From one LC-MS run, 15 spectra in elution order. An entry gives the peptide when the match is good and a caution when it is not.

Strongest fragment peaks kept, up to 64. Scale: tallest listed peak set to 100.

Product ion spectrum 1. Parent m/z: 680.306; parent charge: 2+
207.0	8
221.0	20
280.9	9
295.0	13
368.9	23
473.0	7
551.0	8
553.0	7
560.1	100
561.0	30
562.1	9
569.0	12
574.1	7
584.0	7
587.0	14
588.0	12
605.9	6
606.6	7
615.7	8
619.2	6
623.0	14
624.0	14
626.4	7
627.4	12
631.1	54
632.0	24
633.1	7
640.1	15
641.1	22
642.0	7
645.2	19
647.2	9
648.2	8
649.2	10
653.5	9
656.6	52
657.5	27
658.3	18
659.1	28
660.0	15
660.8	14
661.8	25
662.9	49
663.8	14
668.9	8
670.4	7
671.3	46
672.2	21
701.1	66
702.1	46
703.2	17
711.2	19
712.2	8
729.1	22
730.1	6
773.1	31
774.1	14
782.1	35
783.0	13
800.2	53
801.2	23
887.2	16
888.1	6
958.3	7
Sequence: GN[Deamidated]GGDASVPENDVK
Certainty: unlikely
Identified fragments: 473.0 = b6+ | 560.1 = b7+ | 561.0 = b7+ M+1 | 587.0 = y5-NH3+ | 641.1 = b8-H2O+ | 659.1 = b8+ | 660.0 = b8+ M+1 | 671.3 = p-H2O++ | 701.1 = y6+ | 800.2 = y7+ | 801.2 = y7+ M+1 | 887.2 = y8+ | 888.1 = y8+ M+1 | 958.3 = y9+

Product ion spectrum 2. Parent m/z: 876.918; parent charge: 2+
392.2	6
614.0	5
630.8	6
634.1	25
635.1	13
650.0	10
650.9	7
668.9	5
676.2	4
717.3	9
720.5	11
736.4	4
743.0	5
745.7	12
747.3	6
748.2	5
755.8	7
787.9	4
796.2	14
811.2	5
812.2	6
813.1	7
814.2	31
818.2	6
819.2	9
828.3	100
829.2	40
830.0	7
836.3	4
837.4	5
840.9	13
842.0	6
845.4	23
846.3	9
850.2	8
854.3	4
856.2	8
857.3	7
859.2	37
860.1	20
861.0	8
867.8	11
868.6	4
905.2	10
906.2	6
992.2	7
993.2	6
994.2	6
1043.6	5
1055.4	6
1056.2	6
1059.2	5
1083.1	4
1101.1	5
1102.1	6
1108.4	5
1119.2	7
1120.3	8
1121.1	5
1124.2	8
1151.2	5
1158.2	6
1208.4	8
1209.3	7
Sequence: ELASSN[Deamidated]GTSSAINQSSAK
Certainty: likely
Identified fragments: 392.2 = y4+ | 634.1 = y6+ | 635.1 = y6+ M+1 | 720.5 = y15++ | 747.3 = y7+ | 867.8 = p-H2O++ | 905.2 = y9+ | 906.2 = y9+ M+1

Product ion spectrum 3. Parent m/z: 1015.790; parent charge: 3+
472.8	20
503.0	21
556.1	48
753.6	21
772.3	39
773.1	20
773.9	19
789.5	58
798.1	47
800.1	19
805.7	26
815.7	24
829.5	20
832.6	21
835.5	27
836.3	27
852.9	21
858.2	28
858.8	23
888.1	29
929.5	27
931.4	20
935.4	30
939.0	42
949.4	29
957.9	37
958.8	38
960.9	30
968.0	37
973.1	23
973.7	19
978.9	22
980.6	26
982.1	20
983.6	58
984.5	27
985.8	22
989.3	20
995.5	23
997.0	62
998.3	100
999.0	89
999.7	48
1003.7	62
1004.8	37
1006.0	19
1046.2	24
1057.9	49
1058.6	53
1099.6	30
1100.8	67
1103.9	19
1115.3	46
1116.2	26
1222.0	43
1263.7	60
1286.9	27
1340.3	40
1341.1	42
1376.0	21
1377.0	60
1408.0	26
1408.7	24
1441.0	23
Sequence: QTGGEENVDAEKENPVNESEEKEPEEK at M+1
Certainty: probable
Modified residues: none; Monoisotopic mass: 3043.3378 Da; Intensity explained: 17%; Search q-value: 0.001
Identified fragments: 772.3 = y13++ | 800.1 = b15++ | 805.7 = b22+++ | 829.5 = y14++ | 858.2 = y22+++ | 957.9 = y16++ | 973.1 = y26+++ | 1057.9 = y18++ | 1115.3 = y19++ | 1222.0 = y21++ | 1286.9 = y22++ | 1408.0 = y25++

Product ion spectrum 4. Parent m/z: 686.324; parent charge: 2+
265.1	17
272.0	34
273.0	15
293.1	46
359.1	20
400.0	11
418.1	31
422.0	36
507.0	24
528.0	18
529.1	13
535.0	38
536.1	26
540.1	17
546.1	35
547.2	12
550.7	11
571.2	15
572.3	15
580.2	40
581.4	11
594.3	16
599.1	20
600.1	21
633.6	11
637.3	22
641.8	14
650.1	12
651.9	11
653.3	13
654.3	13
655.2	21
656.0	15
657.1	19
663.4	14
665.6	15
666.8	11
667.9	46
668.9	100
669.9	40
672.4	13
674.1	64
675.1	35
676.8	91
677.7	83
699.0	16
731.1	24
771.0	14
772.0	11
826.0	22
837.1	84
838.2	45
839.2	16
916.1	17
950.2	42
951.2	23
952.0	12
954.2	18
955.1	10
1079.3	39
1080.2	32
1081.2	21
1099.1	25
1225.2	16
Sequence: YEELYQQN[Deamidated]GVK
Certainty: probable
Modified residues: deamidation on N8; Monoisotopic mass: 1370.6354 Da; Intensity explained: 47%; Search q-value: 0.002
Identified fragments: 293.1 = b2+ | 400.0 = y4-H2O+ | 418.1 = y4+ | 422.0 = b3+ | 507.0 = a4+ | 535.0 = b4+ | 540.1 = y9++ | 546.1 = y5+ | 547.2 = y5+ M+1 | 657.1 = y6-NH3+ | 674.1 = y6+ | 675.1 = y6+ M+1 | 676.8 = p-H2O++ | 826.0 = b6+ | 837.1 = y7+ | 838.2 = y7+ M+1 | 950.2 = y8+ | 951.2 = y8+ M+1 | 954.2 = b7+ | 955.1 = b7+ M+1 | 1079.3 = y9+ | 1080.2 = y9+ M+1 | 1225.2 = b10+

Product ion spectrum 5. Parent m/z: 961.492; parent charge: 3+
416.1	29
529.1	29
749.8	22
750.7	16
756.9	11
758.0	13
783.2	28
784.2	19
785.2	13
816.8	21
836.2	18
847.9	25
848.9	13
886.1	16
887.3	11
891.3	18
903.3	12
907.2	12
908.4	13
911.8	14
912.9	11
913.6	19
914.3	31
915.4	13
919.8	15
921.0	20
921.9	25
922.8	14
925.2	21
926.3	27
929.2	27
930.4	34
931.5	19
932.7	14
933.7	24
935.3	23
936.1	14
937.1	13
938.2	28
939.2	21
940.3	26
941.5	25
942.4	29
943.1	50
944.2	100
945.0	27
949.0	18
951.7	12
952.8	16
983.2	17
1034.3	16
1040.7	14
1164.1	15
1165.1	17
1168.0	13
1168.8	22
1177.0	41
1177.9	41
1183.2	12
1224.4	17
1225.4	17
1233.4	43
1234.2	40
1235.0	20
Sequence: no reliable match

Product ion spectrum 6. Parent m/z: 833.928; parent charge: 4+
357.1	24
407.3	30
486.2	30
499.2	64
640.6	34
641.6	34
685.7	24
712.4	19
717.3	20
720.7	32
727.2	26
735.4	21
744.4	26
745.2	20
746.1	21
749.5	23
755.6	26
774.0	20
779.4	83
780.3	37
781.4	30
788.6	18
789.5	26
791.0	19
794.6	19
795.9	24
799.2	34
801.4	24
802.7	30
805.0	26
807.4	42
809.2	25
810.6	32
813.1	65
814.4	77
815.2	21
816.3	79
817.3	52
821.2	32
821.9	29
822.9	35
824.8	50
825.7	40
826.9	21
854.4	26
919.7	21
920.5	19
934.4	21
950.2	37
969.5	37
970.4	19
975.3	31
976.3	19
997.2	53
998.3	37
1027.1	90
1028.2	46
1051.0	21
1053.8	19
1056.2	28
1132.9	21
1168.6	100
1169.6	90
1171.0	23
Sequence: ITSHNPKPDNLYTLLMVDPDAPSPTEPTLR
Certainty: probable
Modified residues: none; Monoisotopic mass: 3331.6758 Da; Intensity explained: 15%; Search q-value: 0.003
Identified fragments: 486.2 = y4+ | 854.4 = b15++ | 969.5 = b17++ | 1027.1 = b18++ | 1053.8 = b29+++ | 1132.9 = b20++ | 1168.6 = b21++

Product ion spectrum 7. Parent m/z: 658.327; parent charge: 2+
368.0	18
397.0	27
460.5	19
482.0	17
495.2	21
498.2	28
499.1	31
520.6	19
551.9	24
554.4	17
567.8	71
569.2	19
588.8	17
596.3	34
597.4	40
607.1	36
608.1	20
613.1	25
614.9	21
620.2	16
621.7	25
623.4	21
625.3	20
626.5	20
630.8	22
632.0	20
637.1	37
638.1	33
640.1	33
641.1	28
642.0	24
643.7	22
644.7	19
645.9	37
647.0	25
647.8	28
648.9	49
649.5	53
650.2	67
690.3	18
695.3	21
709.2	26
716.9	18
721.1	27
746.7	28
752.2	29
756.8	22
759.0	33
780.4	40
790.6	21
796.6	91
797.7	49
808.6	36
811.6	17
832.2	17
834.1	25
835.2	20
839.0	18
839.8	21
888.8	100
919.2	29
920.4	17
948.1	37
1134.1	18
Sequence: GPQNPINLNWY
Certainty: possible
Identified fragments: 368.0 = y2+ | 397.0 = b4+ | 482.0 = y3+ | 607.1 = b6+ | 649.5 = p-H2O++ | 709.2 = y5+ | 721.1 = b7+ | 834.1 = b8+ | 919.2 = y7+ | 948.1 = b9+

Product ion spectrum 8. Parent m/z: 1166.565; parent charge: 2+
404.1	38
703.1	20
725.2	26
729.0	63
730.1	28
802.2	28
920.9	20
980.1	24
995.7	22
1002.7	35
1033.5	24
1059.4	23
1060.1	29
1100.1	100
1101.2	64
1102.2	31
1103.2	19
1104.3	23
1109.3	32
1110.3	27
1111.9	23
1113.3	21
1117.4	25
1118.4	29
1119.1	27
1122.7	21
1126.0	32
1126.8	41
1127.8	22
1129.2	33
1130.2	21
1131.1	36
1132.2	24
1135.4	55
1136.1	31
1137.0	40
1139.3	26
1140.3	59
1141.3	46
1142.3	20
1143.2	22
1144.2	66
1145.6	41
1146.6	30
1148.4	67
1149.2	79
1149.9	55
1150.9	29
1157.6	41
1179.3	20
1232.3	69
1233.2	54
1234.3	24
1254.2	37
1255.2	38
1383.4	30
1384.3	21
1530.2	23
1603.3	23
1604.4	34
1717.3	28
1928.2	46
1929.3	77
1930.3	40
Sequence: LTYTLDEIEGPFEVSPDGTVK with a sodium ion in place of a proton (+21.982 Da) (unlocalised)
Certainty: possible
Identified fragments: 404.1 = y4+ | 703.1 = y7+ | 729.0 = b6+ | 730.1 = b6+ M+1 | 802.2 = y8+ | 1059.4 = y19++ | 1060.1 = y10-H2O+ | 1100.1 = b9+ | 1101.2 = b9+ M+1 | 1139.3 = b10-H2O+ | 1157.6 = p-H2O++ | 1232.3 = y12+ | 1233.2 = y12+ M+1 | 1254.2 = b11+ | 1383.4 = b12-H2O+ | 1384.3 = b12-H2O+ M+1 | 1530.2 = b13+ | 1603.3 = y15+

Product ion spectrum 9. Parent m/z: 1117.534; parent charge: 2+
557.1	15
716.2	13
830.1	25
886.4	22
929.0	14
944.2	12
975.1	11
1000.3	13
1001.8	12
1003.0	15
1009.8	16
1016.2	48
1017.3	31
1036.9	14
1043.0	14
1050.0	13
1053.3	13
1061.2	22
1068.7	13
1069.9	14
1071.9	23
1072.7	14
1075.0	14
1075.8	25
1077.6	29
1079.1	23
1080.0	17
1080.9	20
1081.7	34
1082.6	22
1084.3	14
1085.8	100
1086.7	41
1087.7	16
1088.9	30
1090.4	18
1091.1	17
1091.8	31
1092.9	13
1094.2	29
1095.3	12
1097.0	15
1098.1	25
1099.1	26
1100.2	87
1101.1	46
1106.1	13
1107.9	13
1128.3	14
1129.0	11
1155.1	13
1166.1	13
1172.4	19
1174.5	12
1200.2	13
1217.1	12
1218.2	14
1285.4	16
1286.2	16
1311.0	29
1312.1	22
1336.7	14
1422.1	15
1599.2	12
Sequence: ETEYYDFLGVSVDASPAEIK at M+1
Certainty: possible
Identified fragments: 557.1 = y5+ | 830.1 = y8+ | 1001.8 = y18++ | 1016.2 = y10+ | 1017.3 = y10+ M+1 | 1061.2 = b8+ | 1100.2 = b9-H2O+ | 1101.1 = b9-H2O+ M+1 | 1107.9 = p-H2O++ | 1172.4 = y12+ | 1217.1 = b10+ | 1285.4 = y13+

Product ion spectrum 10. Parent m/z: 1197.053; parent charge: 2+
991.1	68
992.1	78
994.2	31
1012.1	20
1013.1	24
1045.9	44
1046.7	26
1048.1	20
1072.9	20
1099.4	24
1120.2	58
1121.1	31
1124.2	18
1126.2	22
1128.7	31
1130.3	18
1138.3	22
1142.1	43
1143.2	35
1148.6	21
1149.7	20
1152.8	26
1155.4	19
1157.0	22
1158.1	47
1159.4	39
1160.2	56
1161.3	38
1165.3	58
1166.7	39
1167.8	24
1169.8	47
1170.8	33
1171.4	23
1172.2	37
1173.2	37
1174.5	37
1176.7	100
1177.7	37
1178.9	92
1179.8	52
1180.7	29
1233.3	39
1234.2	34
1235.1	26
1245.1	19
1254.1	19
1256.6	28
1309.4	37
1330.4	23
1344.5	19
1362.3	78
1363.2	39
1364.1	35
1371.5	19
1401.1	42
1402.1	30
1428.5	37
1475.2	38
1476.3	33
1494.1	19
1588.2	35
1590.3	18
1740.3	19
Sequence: GSGSGANSWLIELEGGGWC[Carbamidomethyl]NNVK at M+1
Certainty: unlikely
Identified fragments: 991.1 = y9+ | 1012.1 = b11-H2O+ | 1013.1 = b11-NH3+ | 1120.2 = y10+ | 1121.1 = y10+ M+1 | 1124.2 = y21++ | 1233.3 = y11+ | 1234.2 = y11+ M+1 | 1362.3 = y12+ | 1363.2 = y12+ M+1

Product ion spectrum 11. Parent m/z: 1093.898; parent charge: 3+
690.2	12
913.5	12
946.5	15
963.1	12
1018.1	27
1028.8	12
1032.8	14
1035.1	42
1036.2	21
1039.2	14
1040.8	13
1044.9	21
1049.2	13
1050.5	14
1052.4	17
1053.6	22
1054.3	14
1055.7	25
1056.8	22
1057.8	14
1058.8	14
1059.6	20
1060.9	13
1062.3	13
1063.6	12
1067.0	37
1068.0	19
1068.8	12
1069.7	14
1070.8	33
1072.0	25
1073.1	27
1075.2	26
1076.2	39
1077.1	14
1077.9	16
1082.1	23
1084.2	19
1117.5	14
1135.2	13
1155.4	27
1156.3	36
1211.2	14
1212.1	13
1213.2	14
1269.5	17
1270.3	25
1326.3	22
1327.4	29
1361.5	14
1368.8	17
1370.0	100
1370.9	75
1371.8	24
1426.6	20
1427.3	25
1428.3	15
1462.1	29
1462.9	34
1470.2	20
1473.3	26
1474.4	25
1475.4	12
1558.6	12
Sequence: NLQAISNDLDPLC[Carbamidomethyl]SYHILEPSLYAPIPPK at M+1
Certainty: possible
Other contenders: NLQAISN[Deamidated]DLDPLC[Carbamidomethyl]SYHILEPSLYAPIPPK, unlikely
The 1 Da shift has two readings: isotope or deamidation.
Identified fragments, assuming the first: 1370.0 = y24++

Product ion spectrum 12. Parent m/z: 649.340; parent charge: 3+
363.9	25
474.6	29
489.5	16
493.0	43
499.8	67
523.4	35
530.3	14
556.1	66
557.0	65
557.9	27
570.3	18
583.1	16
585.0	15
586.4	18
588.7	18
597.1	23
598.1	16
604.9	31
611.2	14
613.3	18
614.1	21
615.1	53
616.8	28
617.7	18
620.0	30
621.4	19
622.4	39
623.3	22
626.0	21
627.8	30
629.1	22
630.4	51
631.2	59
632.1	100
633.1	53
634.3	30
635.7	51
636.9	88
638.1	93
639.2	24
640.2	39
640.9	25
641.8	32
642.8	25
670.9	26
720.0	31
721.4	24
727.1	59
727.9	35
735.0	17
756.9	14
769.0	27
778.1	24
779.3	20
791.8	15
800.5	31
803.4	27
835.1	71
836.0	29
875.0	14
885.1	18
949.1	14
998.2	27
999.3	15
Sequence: VPGFGVITNIIN[Deamidated]GGIEC[Carbamidomethyl]GK
Certainty: likely
Identified fragments: 363.9 = y3+ | 474.6 = y9++ | 493.0 = y4+ | 499.8 = b10++ | 556.1 = b11++ | 670.9 = b14++ | 720.0 = y7+ | 727.1 = b15++ | 791.8 = b16++ | 835.1 = y8+ | 836.0 = y8+ M+1 | 998.2 = b10+ | 999.3 = b10+ M+1

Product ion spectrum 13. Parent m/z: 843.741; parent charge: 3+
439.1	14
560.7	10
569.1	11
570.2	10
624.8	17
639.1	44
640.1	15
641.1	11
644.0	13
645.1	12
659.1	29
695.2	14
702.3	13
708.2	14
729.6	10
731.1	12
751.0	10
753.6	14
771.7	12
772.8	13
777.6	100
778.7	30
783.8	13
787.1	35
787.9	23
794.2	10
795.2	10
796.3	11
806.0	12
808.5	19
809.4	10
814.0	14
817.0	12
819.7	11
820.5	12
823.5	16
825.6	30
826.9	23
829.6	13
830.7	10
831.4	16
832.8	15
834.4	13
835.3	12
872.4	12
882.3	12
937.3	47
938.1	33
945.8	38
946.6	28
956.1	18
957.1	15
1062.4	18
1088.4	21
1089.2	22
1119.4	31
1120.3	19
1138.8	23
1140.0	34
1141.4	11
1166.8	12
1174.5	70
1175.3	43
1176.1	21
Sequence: IEHTDVPLSFYTGILGM[Oxidation]PGMTAY
Certainty: likely
Identified fragments: 639.1 = y6+ | 640.1 = y6+ M+1 | 695.2 = b6+ | 702.3 = b12++ | 787.1 = b14++ | 872.4 = b16++ | 945.8 = b17++ | 1088.4 = b20++ | 1174.5 = b22++

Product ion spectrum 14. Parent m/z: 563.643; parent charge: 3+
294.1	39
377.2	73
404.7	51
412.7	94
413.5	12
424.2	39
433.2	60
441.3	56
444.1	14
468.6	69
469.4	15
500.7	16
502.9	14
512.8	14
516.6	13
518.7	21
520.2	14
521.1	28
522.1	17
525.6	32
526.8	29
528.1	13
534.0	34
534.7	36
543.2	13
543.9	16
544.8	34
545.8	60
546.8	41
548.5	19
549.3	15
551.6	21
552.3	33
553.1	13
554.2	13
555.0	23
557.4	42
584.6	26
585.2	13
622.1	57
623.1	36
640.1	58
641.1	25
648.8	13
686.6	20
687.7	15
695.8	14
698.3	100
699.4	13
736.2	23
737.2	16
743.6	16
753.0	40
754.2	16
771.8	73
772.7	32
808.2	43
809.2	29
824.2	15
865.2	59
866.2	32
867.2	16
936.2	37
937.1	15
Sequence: ANINNLLAGWTQVFK
Certainty: confident
Modified residues: none; Monoisotopic mass: 1687.9046 Da; Intensity explained: 53%; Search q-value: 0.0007
Identified fragments: 294.1 = y2+ | 377.2 = b7++ | 412.7 = b8++ | 433.2 = y7++ | 441.3 = b9++ | 468.6 = y8++ | 521.1 = y4+ | 534.0 = b10++ | 557.4 = p-H2O+++ | 584.6 = b11++ | 622.1 = y5+ | 640.1 = b6+ | 641.1 = b6+ M+1 | 648.8 = b12++ | 695.8 = y12++ | 698.3 = b13++ | 771.8 = b14++ | 808.2 = y6+ | 824.2 = b8+ | 865.2 = y7+ | 866.2 = y7+ M+1 | 936.2 = y8+ | 937.1 = y8+ M+1

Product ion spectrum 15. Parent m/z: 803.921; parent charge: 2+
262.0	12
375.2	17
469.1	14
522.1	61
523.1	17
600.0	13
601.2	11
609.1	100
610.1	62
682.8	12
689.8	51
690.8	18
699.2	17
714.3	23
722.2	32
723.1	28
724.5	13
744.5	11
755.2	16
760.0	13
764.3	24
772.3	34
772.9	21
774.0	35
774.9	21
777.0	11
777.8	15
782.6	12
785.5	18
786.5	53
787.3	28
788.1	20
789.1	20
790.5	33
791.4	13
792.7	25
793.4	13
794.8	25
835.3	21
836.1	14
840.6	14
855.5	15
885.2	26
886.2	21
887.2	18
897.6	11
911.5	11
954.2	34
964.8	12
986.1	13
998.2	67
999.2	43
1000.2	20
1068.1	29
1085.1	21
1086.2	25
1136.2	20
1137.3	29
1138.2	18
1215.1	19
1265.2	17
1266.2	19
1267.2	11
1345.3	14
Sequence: DLLQ[Deamidated]GDELLSFLSR
Certainty: confident
Modified residues: deamidation on Q4; Monoisotopic mass: 1605.8250 Da; Intensity explained: 35%; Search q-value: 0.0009
Identified fragments: 262.0 = y2+ | 375.2 = y3+ | 522.1 = y4+ | 523.1 = y4+ M+1 | 609.1 = y5+ | 689.8 = y12++ | 722.2 = y6+ | 755.2 = b7-NH3+ | 772.3 = b7+ | 794.8 = p-H2O++ | 835.3 = y7+ | 836.1 = y7+ M+1 | 885.2 = b8+ | 998.2 = b9+ | 999.2 = b9+ M+1

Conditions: Proteins were subjected to digestion with trypsin. Fragmentation mode: CID. Expect fragment mass errors of up to 0.5 m/z.